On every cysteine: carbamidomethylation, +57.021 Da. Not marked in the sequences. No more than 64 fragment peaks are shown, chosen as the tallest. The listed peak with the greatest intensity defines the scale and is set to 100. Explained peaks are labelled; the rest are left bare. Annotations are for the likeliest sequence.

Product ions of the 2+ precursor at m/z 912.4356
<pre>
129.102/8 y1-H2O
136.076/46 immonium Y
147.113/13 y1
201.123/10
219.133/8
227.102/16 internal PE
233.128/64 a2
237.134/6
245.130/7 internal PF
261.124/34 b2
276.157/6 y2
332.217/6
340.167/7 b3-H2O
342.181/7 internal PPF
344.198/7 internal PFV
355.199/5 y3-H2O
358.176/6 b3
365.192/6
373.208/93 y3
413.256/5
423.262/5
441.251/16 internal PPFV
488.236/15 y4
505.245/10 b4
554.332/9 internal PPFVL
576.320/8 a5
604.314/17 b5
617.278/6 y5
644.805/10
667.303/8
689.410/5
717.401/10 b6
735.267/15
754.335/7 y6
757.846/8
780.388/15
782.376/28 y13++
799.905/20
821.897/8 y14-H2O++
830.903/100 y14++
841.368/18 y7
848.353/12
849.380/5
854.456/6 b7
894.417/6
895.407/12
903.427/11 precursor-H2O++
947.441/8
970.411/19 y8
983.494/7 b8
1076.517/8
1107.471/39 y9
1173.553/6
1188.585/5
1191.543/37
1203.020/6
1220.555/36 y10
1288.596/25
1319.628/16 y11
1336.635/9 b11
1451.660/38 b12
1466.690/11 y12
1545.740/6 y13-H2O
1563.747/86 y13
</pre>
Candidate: YPPFVLHESHEDPEK - almost certain
Molecular formula: C84H118N20O26 | Theoretical neutral mass: 1822.8526 Da | Precursor error: +2.2 ppm | Intensity explained: 77% | Bond coverage: 14 of 14 | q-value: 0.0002 | Source protein: Respiratory growth induced protein 1 (RGI1, P40043)

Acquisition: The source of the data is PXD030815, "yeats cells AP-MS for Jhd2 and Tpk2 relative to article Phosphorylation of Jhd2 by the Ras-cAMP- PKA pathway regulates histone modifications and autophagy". Sample species: Saccharomyces cerevisiae. The study asks how glucose availability, via the Ras-cAMP-PKA pathway, regulates histone H3K4 trimethylation through phosphorylation of the demethylase Jhd2 by the PKA subunit Tpk2. Affinity purification-mass spectrometry of tagged Jhd2 and Tpk2 from yeast was used to find interacting proteins and to map Jhd2 phosphorylation sites (S321, S340). Yeast grown in YPD to OD600 1.0; bead-beater lysis; anti-FLAG or IgG bead pull-down of tagged bait; on-bead reduction, alkylation, trypsin digestion; C18 desalting; nanoLC (PepMap C18, 70 min gradient) on Q Exactive HF, DDA; Proteome Discoverer search with phosphosites. Sample details: material: affinity-purified protein complexes from cell lysate; medium: YPD rich medium; time: grown to OD600 1.0; extract: anti-FLAG or IgG bead affinity purification, on-bead trypsin digest. The digestion used trypsin. Spectra were recorded on Q Exactive HF using HCD fragmentation.